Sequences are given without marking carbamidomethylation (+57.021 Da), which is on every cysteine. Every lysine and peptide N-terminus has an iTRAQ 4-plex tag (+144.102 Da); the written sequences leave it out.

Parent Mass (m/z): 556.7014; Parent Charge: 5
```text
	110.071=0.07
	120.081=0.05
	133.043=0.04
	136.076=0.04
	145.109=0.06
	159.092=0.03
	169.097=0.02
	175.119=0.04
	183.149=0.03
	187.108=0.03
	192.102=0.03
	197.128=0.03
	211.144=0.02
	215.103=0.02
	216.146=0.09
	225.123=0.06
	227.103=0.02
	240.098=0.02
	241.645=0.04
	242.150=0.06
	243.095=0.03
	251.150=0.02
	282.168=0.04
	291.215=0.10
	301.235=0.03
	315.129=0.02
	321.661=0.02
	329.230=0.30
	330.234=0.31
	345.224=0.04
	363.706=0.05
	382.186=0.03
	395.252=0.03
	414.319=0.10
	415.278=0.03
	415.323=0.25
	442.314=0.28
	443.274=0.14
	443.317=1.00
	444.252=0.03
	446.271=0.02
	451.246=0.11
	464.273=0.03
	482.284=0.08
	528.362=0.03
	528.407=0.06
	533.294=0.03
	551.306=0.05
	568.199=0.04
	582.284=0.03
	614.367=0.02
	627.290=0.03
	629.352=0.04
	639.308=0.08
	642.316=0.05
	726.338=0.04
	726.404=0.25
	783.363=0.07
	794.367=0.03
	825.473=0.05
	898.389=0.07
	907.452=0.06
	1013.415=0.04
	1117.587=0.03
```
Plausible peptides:
#1 HISCPLLILHAEDDPVVPFHLGR 90%
Modified residues: only the fixed ones
Calculated monoisotopic mass: 2778.4761 Da
Error: -2.0 ppm
Bond coverage: 9 of 22
Observed mass: 2778.471 Da
Assignments: 110.07: immonium H, 120.08: immonium F, 133.04: immonium C(cam), 145.11: cleaved tag, 175.12: y1, 241.65: b3²⁺, 282.17: b1, 321.66: b4²⁺, 345.22: y3, 363.71: y6²⁺, 395.25: b2, 464.27: b3-H2O, 482.28: b3, 629.35: y5, 642.32: b4, 726.40: y6, 825.47: y7

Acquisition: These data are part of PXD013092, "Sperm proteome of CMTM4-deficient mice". The origin of the sample is Mus musculus. Conditions of this sample: material: sperm; itraq mix: Cmtm4 knockout and wild type. Proteins were proteolysed with trypsin. Acquisition instrument: Q Exactive.